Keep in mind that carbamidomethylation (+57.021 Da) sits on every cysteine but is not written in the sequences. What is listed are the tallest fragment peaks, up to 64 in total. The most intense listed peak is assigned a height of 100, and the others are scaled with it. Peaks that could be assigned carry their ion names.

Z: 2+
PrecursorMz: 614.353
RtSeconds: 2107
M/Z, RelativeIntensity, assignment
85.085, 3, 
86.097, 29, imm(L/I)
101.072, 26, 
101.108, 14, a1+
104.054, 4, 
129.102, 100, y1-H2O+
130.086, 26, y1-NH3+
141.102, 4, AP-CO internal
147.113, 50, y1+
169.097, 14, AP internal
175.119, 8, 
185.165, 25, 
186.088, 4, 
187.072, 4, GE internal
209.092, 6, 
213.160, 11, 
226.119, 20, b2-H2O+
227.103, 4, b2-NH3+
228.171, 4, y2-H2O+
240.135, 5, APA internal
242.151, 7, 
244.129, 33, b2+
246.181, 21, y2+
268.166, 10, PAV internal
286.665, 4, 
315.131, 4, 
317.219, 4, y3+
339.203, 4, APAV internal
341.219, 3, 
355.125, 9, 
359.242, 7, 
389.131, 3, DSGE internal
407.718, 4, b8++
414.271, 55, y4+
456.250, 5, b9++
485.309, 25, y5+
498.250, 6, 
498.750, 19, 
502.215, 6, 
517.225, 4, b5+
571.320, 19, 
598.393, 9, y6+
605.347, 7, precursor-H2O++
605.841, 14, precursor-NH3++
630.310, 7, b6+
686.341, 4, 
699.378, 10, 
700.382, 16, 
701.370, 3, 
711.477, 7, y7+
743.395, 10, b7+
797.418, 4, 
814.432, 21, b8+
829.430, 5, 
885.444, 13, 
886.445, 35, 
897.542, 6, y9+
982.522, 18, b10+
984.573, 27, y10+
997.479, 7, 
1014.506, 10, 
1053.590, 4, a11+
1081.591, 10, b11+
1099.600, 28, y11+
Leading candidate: KDSGELIAPAVK, probability 99%
Modified residues: none | Theoretical neutral mass: 1226.6871 Da | Intensity explained: 69% | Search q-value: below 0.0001 | Protein match: Co-chaperonin GroES (groES, Q9Z463) | Position in protein: 49-60 | Taxon: Paracoccus denitrificans | Precursor neutral mass: 1226.691 Da | Order not fixed by the main ion series: G4-E5

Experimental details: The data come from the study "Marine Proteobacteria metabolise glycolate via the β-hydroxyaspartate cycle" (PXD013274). Organism(s): Paracoccus denitrificans PD1222. The sample: strain: PD1222; material: cells; time: mid-exponential phase; extract: SDS lysate, tryptic peptides (SP3). Enzyme used for proteolysis: trypsin. Acquisition instrument: Q Exactive.